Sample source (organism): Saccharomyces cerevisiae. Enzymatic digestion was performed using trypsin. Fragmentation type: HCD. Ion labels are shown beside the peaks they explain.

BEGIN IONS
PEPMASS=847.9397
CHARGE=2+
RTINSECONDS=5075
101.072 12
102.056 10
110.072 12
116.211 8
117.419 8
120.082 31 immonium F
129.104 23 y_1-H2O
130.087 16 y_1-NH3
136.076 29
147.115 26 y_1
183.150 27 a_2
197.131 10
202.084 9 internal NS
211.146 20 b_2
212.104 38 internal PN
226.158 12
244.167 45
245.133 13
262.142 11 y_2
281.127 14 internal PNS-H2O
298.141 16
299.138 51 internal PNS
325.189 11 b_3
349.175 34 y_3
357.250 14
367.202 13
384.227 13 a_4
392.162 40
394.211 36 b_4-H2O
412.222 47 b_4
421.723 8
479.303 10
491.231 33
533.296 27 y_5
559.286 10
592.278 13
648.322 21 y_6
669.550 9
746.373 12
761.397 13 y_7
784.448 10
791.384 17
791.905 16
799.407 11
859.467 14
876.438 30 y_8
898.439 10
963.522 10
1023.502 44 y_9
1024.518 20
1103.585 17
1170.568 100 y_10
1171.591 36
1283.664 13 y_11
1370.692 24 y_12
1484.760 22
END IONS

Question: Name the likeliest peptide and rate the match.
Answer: IPNSIFFDIDAISDK
Est. probability: 99%
Also possible: none close

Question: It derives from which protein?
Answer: Thiosulfate sulfurtransferase TUM1 (TUM1, Q08686), residues 50 to 64.